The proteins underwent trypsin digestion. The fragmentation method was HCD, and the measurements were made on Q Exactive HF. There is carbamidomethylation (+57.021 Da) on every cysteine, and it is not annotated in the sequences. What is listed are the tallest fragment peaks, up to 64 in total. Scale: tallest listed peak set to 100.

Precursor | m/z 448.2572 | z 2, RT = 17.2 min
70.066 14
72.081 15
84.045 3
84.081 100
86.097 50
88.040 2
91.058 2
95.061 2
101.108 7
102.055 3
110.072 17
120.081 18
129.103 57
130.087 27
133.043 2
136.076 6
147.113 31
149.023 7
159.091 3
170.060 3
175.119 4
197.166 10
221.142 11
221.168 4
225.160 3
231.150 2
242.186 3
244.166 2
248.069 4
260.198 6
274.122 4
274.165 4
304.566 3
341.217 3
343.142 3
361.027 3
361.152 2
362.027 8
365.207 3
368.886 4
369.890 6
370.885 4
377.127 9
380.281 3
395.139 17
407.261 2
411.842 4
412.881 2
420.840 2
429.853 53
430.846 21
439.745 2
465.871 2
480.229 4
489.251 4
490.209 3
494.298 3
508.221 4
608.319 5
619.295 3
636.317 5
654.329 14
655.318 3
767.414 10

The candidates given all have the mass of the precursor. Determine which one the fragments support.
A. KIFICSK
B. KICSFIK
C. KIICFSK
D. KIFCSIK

Final answer: B, KICSFIK.

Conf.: very high, 99%
Assignments:
  84.081 immonium K-NH3
  129.103 y1-H2O
  86.097 immonium L/I
  147.113 y1
  130.087 y1-NH3
  120.081 immonium F
  395.139 CSF internal
  654.329 y5
  767.414 y6
  377.127 CSF-H2O internal
  101.108 a1
  260.198 y2
  636.317 b5
  608.319 a5
  508.221 ICSF internal
  489.251 b4
  494.298 y4
  225.160 b2-NH3
  242.186 b2
  343.142 ICS-H2O internal
  619.295 b5-NH3
  439.745 parent-NH3(2+)
  407.261 y3
  361.152 ICS internal
  133.043 immonium C(cam)